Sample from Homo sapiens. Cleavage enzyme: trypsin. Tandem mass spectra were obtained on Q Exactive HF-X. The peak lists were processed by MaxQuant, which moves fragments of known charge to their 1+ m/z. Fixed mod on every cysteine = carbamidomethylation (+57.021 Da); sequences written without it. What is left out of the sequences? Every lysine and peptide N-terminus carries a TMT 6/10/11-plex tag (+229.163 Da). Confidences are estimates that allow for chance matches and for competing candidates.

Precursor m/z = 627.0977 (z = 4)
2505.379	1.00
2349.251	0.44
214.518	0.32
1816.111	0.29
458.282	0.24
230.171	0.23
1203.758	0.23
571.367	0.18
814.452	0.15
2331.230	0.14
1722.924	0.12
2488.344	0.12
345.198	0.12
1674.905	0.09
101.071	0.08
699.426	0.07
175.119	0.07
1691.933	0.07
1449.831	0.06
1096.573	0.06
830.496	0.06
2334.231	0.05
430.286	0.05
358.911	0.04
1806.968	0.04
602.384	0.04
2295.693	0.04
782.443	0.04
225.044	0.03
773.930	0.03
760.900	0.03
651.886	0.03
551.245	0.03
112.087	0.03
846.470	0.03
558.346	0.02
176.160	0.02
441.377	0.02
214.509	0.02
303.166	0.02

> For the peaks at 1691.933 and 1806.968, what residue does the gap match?
The spacing comes out at 115.035. That corresponds to aspartate (D), residue mass 115.027.

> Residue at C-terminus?
Arginine, i.e. R.

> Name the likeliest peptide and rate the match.
DLIQDQNMDEKGKQR
How sure: 0.99

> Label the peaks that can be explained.
101.071: Q immonium, 112.087: R-NH3 immonium, 175.119: y1, 230.171: intact tag, 345.198: b1, 358.911: y5+++, 430.286: a2, 458.282: b2, 571.367: b3, 602.384: y6++, 699.426: b4, 773.930: y9-NH3++, 782.443: y9++, 814.452: b5, 846.470: y10++, 1203.758: y6, 1449.831: y8, 1674.905: y10-NH3, 1691.933: y10, 1806.968: y11, 2505.379: prec

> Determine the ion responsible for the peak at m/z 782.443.
m/z 782.443 is y9++: the last 9 residues (NMDEKGKQR), charge 2+.

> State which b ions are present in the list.
b1, b2, b3, b4 and b5.

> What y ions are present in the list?
y1, y5, y6, y8, y9, y10 and y11.

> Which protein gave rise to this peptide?
Pinin (PNN, Q9H307), residues 127 to 141.